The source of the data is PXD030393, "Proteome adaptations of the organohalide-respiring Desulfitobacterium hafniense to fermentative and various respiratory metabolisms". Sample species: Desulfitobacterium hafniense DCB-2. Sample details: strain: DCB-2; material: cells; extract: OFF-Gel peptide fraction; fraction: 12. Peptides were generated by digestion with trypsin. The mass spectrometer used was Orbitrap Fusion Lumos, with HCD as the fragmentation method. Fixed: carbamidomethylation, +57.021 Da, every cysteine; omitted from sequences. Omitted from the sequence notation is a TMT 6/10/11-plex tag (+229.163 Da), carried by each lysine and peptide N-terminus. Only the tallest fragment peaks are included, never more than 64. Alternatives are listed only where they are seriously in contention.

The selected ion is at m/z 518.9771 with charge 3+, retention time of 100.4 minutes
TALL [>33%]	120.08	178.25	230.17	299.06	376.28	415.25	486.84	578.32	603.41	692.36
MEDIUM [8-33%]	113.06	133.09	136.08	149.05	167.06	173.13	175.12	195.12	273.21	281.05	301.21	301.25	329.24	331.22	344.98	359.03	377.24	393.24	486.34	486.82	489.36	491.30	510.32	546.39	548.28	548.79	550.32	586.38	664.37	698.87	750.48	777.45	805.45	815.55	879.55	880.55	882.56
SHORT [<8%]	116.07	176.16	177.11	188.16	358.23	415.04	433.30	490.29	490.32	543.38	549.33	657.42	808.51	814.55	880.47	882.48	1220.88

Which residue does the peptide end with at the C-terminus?
Lysine (K)

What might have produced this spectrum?
ANYNLFNLK
Chance of being right: 0.99

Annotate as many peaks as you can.
y1 +K	376.28
y2 +L	489.36
y3 +N	603.41
y4 +F	750.48
b1 +A	301.21
b2 +N	415.25
b3 +Y	578.32
b4 +N	692.36
b5 +L	805.45
y3-NH3	586.38
a1	273.21
a3	550.32
a4	664.37
a5	777.45
immonium F	120.08
immonium Y	136.08
tag ion	230.17

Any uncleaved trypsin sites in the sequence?
Zero missed sites.

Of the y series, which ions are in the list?
y1, y2, y3 and y4.